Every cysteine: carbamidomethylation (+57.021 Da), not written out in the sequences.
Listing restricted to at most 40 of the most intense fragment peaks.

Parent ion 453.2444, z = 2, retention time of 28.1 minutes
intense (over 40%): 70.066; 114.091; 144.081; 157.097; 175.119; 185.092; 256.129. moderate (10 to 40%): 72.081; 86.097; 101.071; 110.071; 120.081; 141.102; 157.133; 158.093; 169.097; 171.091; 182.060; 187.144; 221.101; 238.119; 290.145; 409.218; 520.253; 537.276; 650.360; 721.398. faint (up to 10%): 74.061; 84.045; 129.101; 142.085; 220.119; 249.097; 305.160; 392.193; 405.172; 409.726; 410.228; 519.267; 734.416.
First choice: SPAIQSFR (99%)
PTMs: none
Calculated mass: 904.4767 Da
Error: -2.7 ppm
Explained intensity: 63%
Backbone bonds with an ion: 6 of 7
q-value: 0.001
From protein: Gamma-crystallin S (Crygs, O35486)
Protein positions: 167-174
Protein's organism: Mus musculus
Peptide ends: one end was not made by the enzyme
Fragment matches: 70.066 [imm P]; 157.097 [a(2)]; 185.092 [b(2)]; 175.119 [y(1)]; 256.129 [b(3)]; 86.097 [imm L/I]; 169.097 [int(PA)]; 537.276 [y(4)]; 721.398 [y(6)]; 141.102 [int(PA-CO)]; 650.360 [y(5)]; 409.218 [y(3)]; 101.071 [imm Q]; 158.093 [y(1)-NH3]; 120.081 [imm F]; 238.119 [b(3)-H2O]; 520.253 [y(4)-NH3]; 305.160 [y(2)-NH3]; 519.267 [y(4)-H2O]; 84.045 [imm Q-NH3]; 409.726 [y(7)²⁺]; 392.193 [y(3)-NH3]

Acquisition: The biological source of the sample is Mus musculus. Recorded for this sample: strain: C57BL/6J; material: retina; extract: global proteome (no glycan enrichment). The proteins underwent trypsin digestion. MS instrument: LTQ Orbitrap Velos | fragmentation: HCD.